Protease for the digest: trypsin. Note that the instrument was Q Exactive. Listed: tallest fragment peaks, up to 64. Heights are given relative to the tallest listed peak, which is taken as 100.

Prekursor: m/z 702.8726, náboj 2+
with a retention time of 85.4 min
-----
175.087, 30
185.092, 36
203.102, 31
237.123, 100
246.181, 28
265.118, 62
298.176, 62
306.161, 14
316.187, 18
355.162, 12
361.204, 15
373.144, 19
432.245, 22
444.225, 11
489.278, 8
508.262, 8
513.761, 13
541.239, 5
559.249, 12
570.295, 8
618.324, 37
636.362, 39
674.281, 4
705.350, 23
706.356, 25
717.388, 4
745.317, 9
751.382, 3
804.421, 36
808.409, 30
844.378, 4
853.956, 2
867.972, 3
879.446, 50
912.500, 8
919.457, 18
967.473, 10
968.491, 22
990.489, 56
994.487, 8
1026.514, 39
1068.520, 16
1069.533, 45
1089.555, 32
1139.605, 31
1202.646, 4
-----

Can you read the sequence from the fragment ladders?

Precursor (2+) at m/z 702.8726: neutral mass 1403.731 Da.

y-ion ladder, read starting at the C-terminus, from H2O plus a proton (19.018):
y2 246.181: +227.163 = perhaps K + V (order unknown)
y3 361.204: +115.023 = D
y4 432.245: +71.041 = A
y5 618.324: +186.079 = W
y6 717.388: +99.064 = V
y7 804.421: +87.033 = S
y8 919.457: +115.036 = D
y9 990.489: +71.032 = A
y10 1089.555: +99.066 = V
y11 1202.646: +113.091 = L/I
From: last y ion; to: whole peptide (MH+); difference: 202.09 = perhaps A + M, or T + T (order unknown)

Stepping through the b ions from the N-terminus, beginning from a proton (1.007):
b2 203.102: +202.095 = perhaps A + M, or T + T (order unknown)
b3 316.187: +113.085 = L/I

So far the sequence reads [202.095]LVADSVWAD[227.163], with masses in place of the unread parts. Mass does not tell L from I, so L stands for either.

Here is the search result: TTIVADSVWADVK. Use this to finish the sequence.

202.095 = TT (calculated 202.095)
227.163 = VK (calculated 227.163)
The whole peptide comes to 1403.730 Da, against 1403.731 measured.

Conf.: very strong
Marked peaks: 246.181 [y2], 361.204 [y3], 432.245 [y4], 618.324 [y5], 717.388 [y6], 804.421 [y7], 919.457 [y8], 990.489 [y9], 1089.555 [y10], 1202.646 [y11], 203.102 [b2], 316.187 [b3], 185.092 [b2-H2O], 298.176 [b3-H2O], 1026.514 [b10-H2O], 444.225 [internal SVWA]